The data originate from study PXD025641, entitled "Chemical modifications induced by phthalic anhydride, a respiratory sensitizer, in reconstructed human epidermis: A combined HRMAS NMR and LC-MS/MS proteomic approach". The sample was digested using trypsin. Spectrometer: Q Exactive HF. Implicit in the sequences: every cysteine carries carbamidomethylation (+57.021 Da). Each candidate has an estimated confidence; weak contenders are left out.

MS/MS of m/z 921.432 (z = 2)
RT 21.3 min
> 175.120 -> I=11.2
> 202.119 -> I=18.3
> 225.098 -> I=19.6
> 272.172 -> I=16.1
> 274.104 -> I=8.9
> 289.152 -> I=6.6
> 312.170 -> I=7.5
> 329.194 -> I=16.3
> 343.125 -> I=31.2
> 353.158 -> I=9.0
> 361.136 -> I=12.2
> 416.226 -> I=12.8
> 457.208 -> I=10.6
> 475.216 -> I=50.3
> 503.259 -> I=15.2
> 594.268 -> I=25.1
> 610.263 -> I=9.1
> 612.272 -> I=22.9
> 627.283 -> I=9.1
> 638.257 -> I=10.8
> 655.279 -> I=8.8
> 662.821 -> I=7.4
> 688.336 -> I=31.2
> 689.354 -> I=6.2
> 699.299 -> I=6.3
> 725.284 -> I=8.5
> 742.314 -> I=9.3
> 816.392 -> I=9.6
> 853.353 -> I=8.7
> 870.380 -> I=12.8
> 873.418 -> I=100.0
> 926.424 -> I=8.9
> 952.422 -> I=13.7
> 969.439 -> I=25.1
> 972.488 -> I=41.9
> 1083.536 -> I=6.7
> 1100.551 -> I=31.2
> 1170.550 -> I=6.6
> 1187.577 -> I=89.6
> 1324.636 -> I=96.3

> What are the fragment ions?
{"y9": 873.418, "y13": 1324.636, "y12": 1187.577, "y10": 972.488, "b4-H2O": 343.125, "y11": 1100.551, "y7": 688.336, "b9": 969.439, "HS internal": 225.098, "y3": 329.194, "y2": 272.172, "y5": 503.259, "b9-NH3": 952.422, "b8": 870.380, "y4": 416.226, "b4": 361.136, "y1": 175.120, "b6-NH3": 638.257, "y8": 816.392, "b7": 742.314, "a6": 627.283, "HSQ internal": 353.158, "b3": 274.104, "b6": 655.279, "b8-NH3": 853.353, "b7-NH3": 725.284, "y3-NH3": 312.170, "y13^2+": 662.821, "y12-NH3": 1170.550}

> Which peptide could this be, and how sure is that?
1. ADSSR(cit)HSQVGQGQSSGPR | high, 90%

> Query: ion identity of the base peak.
The identity of the m/z 873.418 peak is y9: the last 9 residues (GQGQSSGPR), charge 1+.

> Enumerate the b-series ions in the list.
b3, b4, b6, b7, b8 and b9.